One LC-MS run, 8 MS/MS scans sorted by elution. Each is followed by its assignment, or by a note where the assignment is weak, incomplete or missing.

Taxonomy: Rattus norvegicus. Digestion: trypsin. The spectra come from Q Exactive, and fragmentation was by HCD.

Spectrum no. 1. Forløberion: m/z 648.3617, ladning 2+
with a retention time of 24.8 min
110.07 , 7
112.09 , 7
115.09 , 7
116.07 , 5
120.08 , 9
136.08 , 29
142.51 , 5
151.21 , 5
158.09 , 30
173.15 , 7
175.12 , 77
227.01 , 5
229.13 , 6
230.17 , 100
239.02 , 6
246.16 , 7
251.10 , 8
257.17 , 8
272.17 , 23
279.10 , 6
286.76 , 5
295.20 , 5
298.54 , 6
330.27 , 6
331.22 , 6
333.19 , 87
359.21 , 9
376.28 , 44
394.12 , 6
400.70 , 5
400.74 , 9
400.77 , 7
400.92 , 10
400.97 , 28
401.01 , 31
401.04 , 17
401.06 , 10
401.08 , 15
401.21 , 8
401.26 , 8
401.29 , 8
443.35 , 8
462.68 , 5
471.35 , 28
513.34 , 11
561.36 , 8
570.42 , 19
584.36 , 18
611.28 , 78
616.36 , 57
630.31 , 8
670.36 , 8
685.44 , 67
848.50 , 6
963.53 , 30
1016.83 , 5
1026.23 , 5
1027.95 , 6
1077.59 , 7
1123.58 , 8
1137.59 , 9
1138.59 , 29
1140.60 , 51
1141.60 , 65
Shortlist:
1. K(tmt)LVDYDSAR - 0.75
2. (tmt)-KLVDYDSAR - 0.15
The fragments leave the site open.
Annotation (top candidate): {"112.09": "Imm-R-NH3", "136.08": "Imm-Y", "158.09": "y1-NH3+", "175.12": "y1+", "229.13": "y2-NH3+", "230.17": "cleaved tag", "246.16": "y2+", "330.27": "a1+", "333.19": "y3+", "394.12": "internal DYD", "443.35": "a2+", "471.35": "b2+", "570.42": "b3+", "611.28": "y5+", "685.44": "b4+", "848.50": "b5+", "963.53": "b6+"}

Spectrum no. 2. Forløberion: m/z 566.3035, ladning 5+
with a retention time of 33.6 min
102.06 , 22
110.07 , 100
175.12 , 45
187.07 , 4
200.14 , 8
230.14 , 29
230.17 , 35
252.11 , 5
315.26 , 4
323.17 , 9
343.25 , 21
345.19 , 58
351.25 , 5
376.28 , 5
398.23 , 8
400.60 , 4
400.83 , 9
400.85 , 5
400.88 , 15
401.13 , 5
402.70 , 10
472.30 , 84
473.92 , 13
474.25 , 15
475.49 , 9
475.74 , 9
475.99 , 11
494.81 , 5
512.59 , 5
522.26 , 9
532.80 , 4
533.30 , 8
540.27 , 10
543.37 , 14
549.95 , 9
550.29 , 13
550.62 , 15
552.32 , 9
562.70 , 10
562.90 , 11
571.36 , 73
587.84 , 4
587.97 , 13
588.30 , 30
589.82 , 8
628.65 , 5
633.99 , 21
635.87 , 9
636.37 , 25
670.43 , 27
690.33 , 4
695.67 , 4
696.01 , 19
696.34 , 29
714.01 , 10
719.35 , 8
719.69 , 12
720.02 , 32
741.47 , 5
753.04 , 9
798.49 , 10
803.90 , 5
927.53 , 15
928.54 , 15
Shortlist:
1. (tmt)-IEVVAGEHNIDEK(tmt)EDTEQRR selected as M+2 - 0.99
Mods: a TMT 6/10/11-plex tag on the N-terminus and a TMT 6/10/11-plex tag on K13 | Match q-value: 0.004
Annotation: {"102.06": "Imm-E", "110.07": "Imm-H", "175.12": "y1+", "187.07": "internal GE", "230.14": "y3++", "230.17": "cleaved tag", "252.11": "internal HN", "315.26": "a1+", "343.25": "b1+", "345.19": "y5++", "402.70": "y6++", "472.30": "b2+", "473.92": "y9+++", "474.25": "y9+++ iso1", "532.80": "b8++", "533.30": "b8++ iso1", "543.37": "a3+", "549.95": "y11+++", "550.29": "y11+++ iso1", "550.62": "y11+++ iso2", "571.36": "b3+", "587.97": "y12+++", "588.30": "y12+++ iso1", "589.82": "b9++", "670.43": "b4+", "695.67": "y15+++", "696.01": "y15+++ iso1", "696.34": "y15+++ iso2", "719.35": "y16+++", "719.69": "y16+++ iso1", "720.02": "y16+++ iso2", "741.47": "b5+", "798.49": "b6+", "927.53": "b7+", "928.54": "b7+ iso1"}

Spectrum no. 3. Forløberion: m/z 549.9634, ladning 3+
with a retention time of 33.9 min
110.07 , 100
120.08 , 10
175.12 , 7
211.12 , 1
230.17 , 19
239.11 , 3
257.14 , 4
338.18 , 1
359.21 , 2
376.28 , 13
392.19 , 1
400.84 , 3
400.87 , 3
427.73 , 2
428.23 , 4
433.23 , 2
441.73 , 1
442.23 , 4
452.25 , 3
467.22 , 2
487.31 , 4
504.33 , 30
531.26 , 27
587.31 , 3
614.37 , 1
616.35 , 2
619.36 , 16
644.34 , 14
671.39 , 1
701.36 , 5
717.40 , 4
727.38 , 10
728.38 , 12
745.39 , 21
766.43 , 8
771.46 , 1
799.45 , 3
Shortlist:
1. (tmt)-EGDLTHFN(deam)QK(tmt) - 0.99
Mods: a TMT 6/10/11-plex tag on the N-terminus, deamidation on N8 and a TMT 6/10/11-plex tag on K10 | Precursor mass error: +0.8 ppm | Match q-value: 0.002
Annotation: {"110.07": "Imm-H", "120.08": "Imm-F", "211.12": "internal TH-CO", "230.17": "cleaved tag", "239.11": "internal TH", "359.21": "b1+", "376.28": "y1+", "441.73": "b6++", "452.25": "y5++", "467.22": "internal DLTH", "487.31": "y2-NH3+", "504.33": "y2+", "531.26": "b3+", "616.35": "a4+", "619.36": "y3+", "644.34": "b4+", "717.40": "a5+", "727.38": "b5-H2O+", "745.39": "b5+", "766.43": "y4+"}

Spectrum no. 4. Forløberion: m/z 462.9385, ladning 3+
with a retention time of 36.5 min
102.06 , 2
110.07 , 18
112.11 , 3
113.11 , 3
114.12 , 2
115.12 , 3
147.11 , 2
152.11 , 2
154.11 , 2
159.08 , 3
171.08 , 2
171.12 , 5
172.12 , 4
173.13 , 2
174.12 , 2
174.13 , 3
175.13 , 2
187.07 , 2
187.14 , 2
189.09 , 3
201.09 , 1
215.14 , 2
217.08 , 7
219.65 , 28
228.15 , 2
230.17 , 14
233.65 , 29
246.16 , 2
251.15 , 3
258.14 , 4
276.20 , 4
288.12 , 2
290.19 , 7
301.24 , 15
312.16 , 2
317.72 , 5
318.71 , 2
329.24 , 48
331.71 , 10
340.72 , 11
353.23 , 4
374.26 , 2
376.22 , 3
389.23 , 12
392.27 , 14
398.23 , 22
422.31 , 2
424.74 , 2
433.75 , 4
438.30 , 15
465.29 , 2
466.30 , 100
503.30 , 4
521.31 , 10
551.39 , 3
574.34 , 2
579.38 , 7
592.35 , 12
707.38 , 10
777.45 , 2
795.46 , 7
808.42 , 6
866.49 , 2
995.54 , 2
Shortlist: no confident match

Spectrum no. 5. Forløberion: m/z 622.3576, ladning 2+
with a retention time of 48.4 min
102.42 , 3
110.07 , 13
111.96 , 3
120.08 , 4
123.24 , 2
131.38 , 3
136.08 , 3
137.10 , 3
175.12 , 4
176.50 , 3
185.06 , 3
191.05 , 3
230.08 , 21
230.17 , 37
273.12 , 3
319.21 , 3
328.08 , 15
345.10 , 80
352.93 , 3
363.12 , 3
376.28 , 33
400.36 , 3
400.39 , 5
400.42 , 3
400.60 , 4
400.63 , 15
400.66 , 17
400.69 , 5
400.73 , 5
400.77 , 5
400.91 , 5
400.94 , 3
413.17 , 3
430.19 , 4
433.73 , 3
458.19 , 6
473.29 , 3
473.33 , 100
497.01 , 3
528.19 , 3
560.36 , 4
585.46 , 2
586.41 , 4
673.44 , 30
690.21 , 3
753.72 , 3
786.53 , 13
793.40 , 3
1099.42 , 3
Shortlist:
1. DNDLISLPK(tmt) - 0.99
Mods: a TMT 6/10/11-plex tag on K9 | Precursor mass error: -1.3 ppm | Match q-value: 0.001
Annotation: {"230.08": "b2+", "230.17": "cleaved tag", "328.08": "b3-NH3+", "345.10": "b3+", "376.28": "y1+", "430.19": "a4+", "458.19": "b4+", "473.33": "y2+", "586.41": "y3+", "673.44": "y4+", "786.53": "y5+"}

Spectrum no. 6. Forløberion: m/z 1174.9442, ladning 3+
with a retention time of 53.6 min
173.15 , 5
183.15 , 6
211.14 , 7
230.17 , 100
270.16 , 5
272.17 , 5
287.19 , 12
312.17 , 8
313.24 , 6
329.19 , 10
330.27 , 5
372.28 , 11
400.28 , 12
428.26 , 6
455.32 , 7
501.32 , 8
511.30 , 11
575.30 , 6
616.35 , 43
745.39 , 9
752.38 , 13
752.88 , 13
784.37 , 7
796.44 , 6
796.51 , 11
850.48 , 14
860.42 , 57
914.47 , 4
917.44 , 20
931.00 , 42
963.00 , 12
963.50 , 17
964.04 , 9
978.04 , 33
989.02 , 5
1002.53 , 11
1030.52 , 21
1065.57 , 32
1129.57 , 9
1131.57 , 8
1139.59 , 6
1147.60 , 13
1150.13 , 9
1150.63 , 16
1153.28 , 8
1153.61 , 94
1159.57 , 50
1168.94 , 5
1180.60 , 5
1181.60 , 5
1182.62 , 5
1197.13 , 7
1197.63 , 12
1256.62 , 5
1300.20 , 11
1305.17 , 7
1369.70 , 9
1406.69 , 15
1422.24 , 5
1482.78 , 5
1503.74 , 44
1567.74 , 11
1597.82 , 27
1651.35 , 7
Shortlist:
1. (tmt)-GLTDEDGLEPIIDK(tmt)PPEDSQPLEM(ox)VGPR selected as M+1 - 0.98
Mods: a TMT 6/10/11-plex tag on the N-terminus, a TMT 6/10/11-plex tag on K14 and oxidation on M24 | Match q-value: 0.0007
Annotation: {"183.15": "internal PI-CO", "211.14": "internal PI", "230.17": "cleaved tag", "272.17": "y2+", "287.19": "b1+", "312.17": "y3-NH3+", "329.19": "y3+", "372.28": "a2+", "400.28": "b2+", "428.26": "y4+", "455.32": "internal K(tmt)P", "501.32": "b3+", "511.30": "y5-CH4SO+", "575.30": "y5+", "616.35": "b4+", "745.39": "b5+", "752.38": "y14-CH4SO++", "752.88": "y14-CH4SO++ iso1", "784.37": "y14++", "796.51": "internal PIIDK(tmt)", "850.48": "y8-CH4SO+", "860.42": "b6+", "914.47": "y8+", "917.44": "b7+", "931.00": "y15-CH4SO++", "963.00": "y15++", "963.50": "y15++ iso1", "978.04": "b14++", "1002.53": "a8+", "1030.52": "b8+", "1065.57": "y10-CH4SO+", "1129.57": "y10+", "1131.57": "a9+", "1153.28": "precursor-CH4SO+++", "1153.61": "precursor-CH4SO+++ iso1", "1159.57": "b9+", "1168.94": "precursor-NH3+++", "1180.60": "y11-CH4SO+", "1181.60": "y11-CH4SO+ iso1", "1197.13": "b18++", "1197.63": "b18++ iso1", "1256.62": "b10+", "1369.70": "b11+", "1406.69": "y13-CH4SO+", "1482.78": "b12+", "1503.74": "y14-CH4SO+", "1567.74": "y14+", "1597.82": "b13+"}

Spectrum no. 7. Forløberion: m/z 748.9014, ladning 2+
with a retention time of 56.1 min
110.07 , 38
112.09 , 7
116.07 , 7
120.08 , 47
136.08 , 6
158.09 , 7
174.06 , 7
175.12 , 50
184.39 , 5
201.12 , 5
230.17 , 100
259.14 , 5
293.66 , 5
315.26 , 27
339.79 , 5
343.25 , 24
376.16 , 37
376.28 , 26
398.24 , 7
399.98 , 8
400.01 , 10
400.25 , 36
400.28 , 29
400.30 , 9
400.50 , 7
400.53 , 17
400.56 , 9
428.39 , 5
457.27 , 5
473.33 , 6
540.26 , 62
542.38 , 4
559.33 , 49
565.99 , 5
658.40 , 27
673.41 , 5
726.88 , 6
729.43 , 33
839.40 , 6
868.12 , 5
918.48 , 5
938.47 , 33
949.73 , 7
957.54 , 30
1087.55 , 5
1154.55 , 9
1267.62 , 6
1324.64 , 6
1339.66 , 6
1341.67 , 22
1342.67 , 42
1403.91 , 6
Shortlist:
1. (tmt)-ITDVALDFW(diox)R - 0.90
Mods: a TMT 6/10/11-plex tag on the N-terminus and dioxidation on W9 | Precursor mass error: +0.6 ppm | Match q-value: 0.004
Annotation: {"112.09": "Imm-R-NH3", "120.08": "Imm-F", "158.09": "y1-NH3+", "175.12": "y1+", "230.17": "cleaved tag", "315.26": "a1+", "343.25": "b1+", "376.16": "y2-NH3+", "540.26": "y3+", "559.33": "b3+", "658.40": "b4+", "729.43": "b5+", "839.40": "y6+", "938.47": "y7+", "957.54": "b7+", "1154.55": "y9+"}

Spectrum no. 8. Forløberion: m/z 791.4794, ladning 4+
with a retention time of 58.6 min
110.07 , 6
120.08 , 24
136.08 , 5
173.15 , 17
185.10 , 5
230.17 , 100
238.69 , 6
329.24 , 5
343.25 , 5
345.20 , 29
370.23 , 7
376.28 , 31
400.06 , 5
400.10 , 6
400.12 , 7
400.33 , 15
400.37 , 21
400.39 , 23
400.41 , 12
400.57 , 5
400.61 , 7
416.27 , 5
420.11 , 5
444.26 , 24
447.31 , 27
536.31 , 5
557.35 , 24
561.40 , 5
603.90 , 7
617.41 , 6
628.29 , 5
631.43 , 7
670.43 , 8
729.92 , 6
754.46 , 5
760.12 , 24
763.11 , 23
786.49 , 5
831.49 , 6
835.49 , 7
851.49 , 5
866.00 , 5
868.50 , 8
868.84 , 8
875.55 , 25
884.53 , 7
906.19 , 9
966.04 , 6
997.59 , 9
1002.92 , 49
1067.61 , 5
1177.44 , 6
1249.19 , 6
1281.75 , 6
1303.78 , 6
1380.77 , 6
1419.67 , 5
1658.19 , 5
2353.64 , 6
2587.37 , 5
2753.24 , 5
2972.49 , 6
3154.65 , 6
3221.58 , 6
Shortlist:
1. (tmt)-DVIIVDC(cam)GK(tmt)IEVEK(tmt)PFAIAK(tmt) selected as M+2 - 0.99
Mods: a TMT 6/10/11-plex tag on the N-terminus, carbamidomethylation on C7, a TMT 6/10/11-plex tag on K9, a TMT 6/10/11-plex tag on K14 and a TMT 6/10/11-plex tag on K20 | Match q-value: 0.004
Annotation: {"120.08": "Imm-F", "230.17": "cleaved tag", "345.20": "b1+", "376.28": "y1+", "416.27": "a2+", "444.26": "b2+", "447.31": "y2+", "557.35": "b3+", "631.43": "y4+", "670.43": "b4+", "729.92": "b9++", "868.84": "y17+++", "875.55": "y6+", "884.53": "b6+"}